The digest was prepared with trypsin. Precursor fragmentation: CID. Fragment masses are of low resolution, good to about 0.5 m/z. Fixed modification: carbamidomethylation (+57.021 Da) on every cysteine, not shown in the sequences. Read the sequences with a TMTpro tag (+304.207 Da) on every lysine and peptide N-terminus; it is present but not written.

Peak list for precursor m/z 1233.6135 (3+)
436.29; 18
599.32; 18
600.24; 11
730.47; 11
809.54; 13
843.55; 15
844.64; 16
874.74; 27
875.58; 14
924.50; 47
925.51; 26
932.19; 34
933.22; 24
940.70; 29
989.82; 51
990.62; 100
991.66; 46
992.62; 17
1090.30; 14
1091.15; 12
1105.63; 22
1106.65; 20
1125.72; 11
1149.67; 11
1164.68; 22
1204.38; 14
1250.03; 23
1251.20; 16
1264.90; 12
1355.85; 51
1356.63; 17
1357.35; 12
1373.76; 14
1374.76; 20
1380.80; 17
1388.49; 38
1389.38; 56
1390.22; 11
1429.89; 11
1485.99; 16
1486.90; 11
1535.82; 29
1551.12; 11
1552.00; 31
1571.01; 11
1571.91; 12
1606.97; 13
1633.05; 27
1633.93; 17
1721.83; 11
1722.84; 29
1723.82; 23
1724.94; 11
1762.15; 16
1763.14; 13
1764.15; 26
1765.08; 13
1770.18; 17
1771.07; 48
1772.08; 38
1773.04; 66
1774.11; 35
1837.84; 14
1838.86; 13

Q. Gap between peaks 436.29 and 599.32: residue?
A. Measured gap 163.03 versus residue mass 163.06: a match to tyrosine (Y).

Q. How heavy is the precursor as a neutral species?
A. 3697.819 Da, which is the difference m/z − 1.00728 multiplied by 3.

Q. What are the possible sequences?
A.
1. MYPIDFEKDDDSNFHMDFIVAASNLR (confident)

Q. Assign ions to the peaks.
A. 730.47 = y7, 843.55 = y8, 990.62 = y9, 1105.63 = y10, 1373.76 = y12, 1721.83 = y15, 1250.03 = y19²⁺, 1388.49 = y21²⁺, 1551.12 = y24²⁺, 436.29 = b1, 599.32 = b2, 809.54 = b4, 924.50 = b5, 1633.05 = b8, 874.74 = b9²⁺, 932.19 = b10²⁺, 989.82 = b11²⁺, 1090.30 = b13²⁺, 925.51 = b5 13C, 991.66 = y9 13C, 1633.93 = b8 13C